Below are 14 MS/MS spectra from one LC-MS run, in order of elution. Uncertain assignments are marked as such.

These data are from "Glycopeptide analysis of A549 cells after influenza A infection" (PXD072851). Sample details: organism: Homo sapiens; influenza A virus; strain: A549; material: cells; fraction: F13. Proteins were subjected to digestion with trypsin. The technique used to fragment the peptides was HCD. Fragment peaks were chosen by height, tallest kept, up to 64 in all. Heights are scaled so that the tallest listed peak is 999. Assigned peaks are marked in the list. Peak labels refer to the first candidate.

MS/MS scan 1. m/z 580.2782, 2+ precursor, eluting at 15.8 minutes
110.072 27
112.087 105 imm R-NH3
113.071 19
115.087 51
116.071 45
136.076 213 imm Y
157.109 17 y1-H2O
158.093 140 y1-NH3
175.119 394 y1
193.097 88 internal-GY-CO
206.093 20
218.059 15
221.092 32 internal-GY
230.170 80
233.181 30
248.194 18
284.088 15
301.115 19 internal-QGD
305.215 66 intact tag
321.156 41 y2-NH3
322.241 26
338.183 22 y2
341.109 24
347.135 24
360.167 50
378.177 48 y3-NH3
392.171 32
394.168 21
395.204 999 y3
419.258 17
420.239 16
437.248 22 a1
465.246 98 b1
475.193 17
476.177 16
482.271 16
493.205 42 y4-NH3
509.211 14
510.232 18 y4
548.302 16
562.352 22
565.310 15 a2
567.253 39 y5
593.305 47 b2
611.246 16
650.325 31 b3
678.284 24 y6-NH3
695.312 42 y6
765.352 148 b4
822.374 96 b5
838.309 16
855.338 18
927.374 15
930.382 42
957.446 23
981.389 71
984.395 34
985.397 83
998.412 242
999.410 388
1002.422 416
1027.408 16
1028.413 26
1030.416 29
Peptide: [TMTpro]-C[Carbamidomethyl]QGDGYR
Confidence: 0.99
Alternative assignments: none
Monoisotopic mass: 1158.5412 Da
Cleavages seen: 6 of 6
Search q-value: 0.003

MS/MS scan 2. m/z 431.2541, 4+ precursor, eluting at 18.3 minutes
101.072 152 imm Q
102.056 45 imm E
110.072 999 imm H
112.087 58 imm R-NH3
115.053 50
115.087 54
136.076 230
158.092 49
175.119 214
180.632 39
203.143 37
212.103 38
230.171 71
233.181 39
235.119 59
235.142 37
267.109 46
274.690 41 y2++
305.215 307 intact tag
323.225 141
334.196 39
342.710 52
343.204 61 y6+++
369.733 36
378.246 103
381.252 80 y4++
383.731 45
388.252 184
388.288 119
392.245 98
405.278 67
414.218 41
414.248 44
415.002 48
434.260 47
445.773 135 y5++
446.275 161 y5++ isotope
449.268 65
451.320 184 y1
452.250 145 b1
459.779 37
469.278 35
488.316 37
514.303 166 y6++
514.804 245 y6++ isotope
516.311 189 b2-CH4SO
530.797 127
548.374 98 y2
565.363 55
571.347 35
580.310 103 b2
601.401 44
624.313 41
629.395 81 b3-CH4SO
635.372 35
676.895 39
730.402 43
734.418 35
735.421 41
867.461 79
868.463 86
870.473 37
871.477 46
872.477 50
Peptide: [TMTpro]-M[Oxidation]QLHEGRPK[TMTpro] with an M+2 precursor
Confidence: 0.99
Alternative assignments: none
Monoisotopic mass: 1718.9747 Da
Cleavages seen: 7 of 8
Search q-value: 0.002

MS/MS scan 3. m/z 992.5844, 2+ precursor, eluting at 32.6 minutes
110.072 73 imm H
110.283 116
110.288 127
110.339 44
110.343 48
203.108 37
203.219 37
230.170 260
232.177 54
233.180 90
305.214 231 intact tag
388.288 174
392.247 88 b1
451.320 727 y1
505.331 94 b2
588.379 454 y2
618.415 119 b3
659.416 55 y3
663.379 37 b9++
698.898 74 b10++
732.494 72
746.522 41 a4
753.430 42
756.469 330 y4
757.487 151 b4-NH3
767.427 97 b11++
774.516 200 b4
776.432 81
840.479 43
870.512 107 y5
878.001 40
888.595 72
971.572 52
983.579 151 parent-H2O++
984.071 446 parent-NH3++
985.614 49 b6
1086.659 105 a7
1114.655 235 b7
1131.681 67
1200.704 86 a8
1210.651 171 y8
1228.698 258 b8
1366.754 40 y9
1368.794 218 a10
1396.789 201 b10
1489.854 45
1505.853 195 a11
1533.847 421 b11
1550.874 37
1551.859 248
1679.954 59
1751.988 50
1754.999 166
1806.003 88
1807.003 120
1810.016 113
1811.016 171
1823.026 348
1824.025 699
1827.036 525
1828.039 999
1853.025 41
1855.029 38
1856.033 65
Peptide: [TMTpro]-SLIRPNENPAHK[TMTpro]
Confidence: 0.75
Alternative assignments: [TMTpro]-SIIRPNENPAHK[TMTpro], 0.25
Mass alone cannot separate the I and L versions.

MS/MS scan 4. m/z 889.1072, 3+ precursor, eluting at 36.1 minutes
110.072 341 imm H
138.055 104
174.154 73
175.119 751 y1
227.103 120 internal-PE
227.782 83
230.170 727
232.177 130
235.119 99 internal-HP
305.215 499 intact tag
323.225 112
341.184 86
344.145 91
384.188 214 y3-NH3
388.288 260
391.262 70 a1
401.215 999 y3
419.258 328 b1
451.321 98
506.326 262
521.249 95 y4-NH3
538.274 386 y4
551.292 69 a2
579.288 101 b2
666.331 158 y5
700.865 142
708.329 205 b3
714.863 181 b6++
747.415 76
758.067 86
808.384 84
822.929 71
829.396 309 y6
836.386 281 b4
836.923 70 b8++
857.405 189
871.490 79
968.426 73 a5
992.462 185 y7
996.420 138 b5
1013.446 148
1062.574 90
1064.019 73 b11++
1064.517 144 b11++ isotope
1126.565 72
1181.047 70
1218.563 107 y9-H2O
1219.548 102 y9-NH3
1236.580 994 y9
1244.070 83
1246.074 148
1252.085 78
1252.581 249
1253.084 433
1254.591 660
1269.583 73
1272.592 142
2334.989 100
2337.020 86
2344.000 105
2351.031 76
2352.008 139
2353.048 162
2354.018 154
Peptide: [TMTpro]-NC[Carbamidomethyl]EQC[Carbamidomethyl]K[TMTpro]PFYYQHPER with an M+1 precursor
Confidence: 0.99
Alternative assignments: none
Monoisotopic mass: 2663.2870 Da
Cleavages seen: 12 of 14
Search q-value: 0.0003

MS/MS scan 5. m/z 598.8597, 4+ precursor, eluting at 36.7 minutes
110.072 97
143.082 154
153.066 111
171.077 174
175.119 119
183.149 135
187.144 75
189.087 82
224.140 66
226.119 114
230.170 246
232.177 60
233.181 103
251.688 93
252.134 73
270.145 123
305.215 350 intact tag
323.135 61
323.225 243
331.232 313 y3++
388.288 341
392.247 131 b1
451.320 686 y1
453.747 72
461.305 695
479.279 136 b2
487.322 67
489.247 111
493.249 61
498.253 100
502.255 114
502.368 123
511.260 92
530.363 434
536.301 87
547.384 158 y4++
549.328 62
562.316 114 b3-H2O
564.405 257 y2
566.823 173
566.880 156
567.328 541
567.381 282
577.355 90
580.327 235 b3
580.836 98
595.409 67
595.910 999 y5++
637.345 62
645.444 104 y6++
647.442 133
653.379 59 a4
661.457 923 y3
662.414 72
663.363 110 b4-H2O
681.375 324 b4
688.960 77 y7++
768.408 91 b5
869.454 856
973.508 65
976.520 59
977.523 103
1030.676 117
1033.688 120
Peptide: [TMTpro]-SSTTSM[Oxidation]TSVPK[TMTpro]PLK[TMTpro]
Confidence: 0.90
Alternative assignments: none
Monoisotopic mass: 2391.3865 Da
Cleavages seen: 12 of 13
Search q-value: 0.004

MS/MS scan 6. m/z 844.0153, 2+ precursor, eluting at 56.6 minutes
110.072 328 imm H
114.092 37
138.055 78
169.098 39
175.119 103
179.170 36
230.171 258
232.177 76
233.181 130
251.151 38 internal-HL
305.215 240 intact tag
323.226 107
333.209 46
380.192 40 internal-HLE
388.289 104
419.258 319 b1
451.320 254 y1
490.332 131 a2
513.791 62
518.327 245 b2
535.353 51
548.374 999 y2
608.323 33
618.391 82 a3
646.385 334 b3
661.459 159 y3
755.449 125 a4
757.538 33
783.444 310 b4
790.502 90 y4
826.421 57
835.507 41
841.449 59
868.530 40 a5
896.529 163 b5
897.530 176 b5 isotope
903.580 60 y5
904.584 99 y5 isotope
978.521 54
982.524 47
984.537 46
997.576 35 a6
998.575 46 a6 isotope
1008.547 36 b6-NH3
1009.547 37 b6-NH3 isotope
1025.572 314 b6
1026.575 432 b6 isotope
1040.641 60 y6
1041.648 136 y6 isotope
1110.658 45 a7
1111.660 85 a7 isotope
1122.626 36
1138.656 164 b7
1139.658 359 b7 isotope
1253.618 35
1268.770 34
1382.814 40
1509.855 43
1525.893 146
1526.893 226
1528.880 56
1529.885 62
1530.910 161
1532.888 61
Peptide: [TMTpro]-NVQHLELPK[TMTpro] with an M+1 precursor
Confidence: 0.99
Alternative assignments: none
Monoisotopic mass: 1685.0121 Da
Cleavages seen: 8 of 8
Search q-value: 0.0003

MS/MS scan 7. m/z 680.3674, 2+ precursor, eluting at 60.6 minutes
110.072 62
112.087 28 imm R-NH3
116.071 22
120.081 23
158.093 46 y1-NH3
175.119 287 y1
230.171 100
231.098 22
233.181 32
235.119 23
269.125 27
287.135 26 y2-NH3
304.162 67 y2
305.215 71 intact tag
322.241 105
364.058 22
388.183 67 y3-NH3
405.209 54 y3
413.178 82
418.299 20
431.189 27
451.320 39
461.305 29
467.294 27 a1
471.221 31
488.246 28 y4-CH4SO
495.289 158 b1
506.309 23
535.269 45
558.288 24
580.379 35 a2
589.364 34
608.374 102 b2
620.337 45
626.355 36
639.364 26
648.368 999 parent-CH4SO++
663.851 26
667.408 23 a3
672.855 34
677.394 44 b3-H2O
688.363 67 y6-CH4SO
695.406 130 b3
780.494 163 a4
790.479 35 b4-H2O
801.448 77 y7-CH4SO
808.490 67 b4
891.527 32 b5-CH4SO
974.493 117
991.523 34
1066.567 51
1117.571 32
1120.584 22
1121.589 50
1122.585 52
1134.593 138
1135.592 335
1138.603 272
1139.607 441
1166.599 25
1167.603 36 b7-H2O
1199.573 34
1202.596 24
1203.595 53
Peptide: [TMTpro]-W[Trp->Kynurenin]ISIM[Oxidation]TER
Confidence: 0.90
Alternative assignments: none
Monoisotopic mass: 1358.7189 Da
Cleavages seen: 7 of 7
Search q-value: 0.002

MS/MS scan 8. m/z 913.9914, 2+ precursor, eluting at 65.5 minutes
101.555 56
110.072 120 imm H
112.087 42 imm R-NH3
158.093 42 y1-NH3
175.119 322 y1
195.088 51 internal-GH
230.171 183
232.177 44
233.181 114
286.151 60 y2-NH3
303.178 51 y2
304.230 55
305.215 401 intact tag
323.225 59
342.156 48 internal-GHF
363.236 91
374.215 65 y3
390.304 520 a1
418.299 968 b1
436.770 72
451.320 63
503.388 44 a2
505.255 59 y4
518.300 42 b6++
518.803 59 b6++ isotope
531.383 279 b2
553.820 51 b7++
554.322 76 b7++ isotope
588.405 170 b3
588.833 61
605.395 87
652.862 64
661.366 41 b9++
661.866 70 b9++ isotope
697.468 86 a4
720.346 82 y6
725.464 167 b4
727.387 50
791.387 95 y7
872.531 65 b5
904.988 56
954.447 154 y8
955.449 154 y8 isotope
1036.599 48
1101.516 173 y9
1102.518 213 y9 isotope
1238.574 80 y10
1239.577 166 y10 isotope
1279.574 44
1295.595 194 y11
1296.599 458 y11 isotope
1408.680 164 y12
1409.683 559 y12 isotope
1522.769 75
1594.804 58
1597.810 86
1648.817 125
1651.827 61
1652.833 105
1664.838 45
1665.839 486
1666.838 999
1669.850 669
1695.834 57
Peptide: [TMTpro]-IIGHFYASQMAQR with an M+1 precursor
Confidence: 0.99
Alternative assignments: none
Monoisotopic mass: 1824.9630 Da
Cleavages seen: 11 of 12
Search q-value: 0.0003

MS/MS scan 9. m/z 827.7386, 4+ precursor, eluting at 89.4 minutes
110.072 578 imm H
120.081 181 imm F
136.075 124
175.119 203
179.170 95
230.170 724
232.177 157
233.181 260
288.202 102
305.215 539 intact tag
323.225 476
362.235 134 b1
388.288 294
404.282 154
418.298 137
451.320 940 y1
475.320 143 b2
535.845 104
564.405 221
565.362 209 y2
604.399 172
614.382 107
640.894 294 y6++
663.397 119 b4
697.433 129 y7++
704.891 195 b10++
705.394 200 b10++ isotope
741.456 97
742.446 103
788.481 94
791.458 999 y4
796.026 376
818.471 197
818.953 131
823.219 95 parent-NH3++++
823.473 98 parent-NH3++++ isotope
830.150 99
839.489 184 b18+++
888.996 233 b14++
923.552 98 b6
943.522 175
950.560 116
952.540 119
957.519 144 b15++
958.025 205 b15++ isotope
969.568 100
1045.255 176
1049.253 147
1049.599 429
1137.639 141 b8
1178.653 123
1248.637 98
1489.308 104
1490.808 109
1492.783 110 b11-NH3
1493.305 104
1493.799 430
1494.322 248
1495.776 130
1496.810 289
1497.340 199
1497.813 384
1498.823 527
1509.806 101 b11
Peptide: [TMTpro]-GITSFLVDRDTPGLHIGK[TMTpro]PENK[TMTpro] with an M+1 precursor
Confidence: 0.90
Alternative assignments: none
Monoisotopic mass: 3305.8917 Da
Cleavages seen: 13 of 21
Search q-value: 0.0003

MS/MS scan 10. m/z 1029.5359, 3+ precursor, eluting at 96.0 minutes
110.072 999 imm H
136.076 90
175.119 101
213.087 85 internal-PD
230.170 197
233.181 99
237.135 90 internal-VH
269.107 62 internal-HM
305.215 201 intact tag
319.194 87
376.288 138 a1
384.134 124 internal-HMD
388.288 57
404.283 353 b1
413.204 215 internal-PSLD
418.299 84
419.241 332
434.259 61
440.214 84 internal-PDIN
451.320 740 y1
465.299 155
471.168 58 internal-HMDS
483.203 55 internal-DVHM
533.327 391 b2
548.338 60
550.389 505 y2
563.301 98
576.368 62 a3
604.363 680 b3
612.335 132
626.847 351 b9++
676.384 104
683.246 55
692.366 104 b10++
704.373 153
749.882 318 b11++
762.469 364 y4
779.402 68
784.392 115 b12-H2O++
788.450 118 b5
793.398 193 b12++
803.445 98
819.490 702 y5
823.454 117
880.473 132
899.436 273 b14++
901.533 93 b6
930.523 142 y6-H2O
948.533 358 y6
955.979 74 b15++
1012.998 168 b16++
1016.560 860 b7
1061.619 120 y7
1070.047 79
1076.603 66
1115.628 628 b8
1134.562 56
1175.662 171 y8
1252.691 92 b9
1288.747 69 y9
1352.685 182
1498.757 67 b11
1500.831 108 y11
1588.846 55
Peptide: [TMTpro]-VEAPSLDVHMDSPDINIEGPDVK[TMTpro] with an M+1 precursor
Confidence: 0.90
Alternative assignments: none
Monoisotopic mass: 3084.5935 Da
Cleavages seen: 19 of 22

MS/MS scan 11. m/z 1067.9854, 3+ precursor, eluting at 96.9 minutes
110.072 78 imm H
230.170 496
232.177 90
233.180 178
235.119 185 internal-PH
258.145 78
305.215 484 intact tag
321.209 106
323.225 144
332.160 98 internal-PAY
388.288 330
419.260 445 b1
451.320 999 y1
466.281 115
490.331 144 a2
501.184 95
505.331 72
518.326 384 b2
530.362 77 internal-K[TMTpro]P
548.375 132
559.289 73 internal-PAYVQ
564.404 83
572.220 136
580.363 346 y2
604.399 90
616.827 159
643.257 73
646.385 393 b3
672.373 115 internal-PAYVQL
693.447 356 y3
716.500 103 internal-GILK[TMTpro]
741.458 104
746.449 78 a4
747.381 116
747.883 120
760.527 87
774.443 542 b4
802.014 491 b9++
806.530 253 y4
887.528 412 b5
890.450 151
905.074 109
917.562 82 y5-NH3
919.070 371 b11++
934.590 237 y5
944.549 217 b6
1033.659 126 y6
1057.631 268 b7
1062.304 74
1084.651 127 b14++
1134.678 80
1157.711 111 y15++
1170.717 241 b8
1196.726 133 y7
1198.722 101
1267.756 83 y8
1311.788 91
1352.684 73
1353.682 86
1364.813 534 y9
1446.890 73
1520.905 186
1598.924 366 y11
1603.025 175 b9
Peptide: [TMTpro]-NVQQIGILK[TMTpro]PHPAYVQLLEK[TMTpro] with an M+1 precursor
Confidence: 0.99
Alternative assignments: none
Monoisotopic mass: 3199.9267 Da
Cleavages seen: 18 of 19
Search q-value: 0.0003

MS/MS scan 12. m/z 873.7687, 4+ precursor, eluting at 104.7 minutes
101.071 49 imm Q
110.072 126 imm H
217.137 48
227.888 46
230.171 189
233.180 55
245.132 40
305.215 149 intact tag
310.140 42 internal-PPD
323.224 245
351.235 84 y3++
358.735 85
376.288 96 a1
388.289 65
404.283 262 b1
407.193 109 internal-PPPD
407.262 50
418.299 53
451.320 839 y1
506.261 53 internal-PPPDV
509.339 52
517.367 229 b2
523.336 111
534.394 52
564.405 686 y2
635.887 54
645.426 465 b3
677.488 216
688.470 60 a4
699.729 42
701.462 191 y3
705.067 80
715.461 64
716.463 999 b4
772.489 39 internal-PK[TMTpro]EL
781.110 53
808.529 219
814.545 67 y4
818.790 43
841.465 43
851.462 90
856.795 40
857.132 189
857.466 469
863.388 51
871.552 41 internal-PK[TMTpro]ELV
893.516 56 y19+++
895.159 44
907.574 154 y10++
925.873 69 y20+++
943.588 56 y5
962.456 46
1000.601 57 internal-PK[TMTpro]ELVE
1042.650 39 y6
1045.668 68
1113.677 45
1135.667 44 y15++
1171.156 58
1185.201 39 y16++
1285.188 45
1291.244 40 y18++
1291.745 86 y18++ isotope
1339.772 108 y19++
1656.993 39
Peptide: [TMTpro]-VLQAPPPDVGNGEVPK[TMTpro]ELVELHLK[TMTpro] with an M+1 precursor
Confidence: 0.99
Alternative assignments: none
Monoisotopic mass: 3490.0381 Da
Cleavages seen: 15 of 23
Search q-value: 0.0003

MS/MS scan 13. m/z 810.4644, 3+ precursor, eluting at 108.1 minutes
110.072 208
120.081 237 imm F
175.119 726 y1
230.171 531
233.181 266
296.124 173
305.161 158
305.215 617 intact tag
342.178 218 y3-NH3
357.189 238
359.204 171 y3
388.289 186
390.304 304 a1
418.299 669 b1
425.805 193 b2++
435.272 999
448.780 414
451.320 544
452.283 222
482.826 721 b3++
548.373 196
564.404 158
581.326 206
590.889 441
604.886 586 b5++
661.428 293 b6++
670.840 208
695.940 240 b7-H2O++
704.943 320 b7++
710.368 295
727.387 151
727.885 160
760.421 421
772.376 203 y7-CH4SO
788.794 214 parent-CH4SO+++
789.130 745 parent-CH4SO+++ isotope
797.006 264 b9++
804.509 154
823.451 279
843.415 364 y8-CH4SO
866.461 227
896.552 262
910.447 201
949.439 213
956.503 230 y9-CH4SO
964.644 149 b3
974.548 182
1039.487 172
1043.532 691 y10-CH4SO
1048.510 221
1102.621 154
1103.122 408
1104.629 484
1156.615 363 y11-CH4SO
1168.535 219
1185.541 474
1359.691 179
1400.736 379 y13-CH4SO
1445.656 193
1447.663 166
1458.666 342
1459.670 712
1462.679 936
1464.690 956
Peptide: [TMTpro]-IK[TMTpro]NPFLSLAAC[Carbamidomethyl]VM[Oxidation]PSR with an M+1 precursor
Confidence: 0.99
Alternative assignments: none
Monoisotopic mass: 2427.3627 Da
Cleavages seen: 9 of 15
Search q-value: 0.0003

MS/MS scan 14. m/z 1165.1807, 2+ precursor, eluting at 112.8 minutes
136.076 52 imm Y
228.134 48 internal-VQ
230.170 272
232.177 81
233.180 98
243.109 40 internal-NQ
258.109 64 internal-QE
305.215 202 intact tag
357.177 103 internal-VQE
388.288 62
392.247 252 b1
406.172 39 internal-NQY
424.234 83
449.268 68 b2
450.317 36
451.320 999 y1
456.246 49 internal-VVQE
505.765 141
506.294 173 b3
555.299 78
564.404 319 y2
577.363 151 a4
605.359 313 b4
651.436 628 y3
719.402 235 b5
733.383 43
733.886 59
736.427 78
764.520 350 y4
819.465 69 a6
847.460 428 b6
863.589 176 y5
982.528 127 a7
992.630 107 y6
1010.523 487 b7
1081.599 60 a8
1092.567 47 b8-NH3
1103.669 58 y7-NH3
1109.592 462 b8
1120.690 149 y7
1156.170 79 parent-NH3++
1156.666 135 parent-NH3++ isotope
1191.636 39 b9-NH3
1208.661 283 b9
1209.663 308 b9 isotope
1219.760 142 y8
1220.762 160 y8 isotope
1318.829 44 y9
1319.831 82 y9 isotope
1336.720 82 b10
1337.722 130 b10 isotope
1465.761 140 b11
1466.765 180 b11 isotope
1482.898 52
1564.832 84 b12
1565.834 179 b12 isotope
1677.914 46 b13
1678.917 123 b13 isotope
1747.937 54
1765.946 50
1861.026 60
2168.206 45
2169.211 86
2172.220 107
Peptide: [TMTpro]-SGGVNQYVVQEVLSIK[TMTpro] with an M+1 precursor
Confidence: 0.99
Alternative assignments: none
Monoisotopic mass: 2327.3346 Da
Cleavages seen: 15 of 15
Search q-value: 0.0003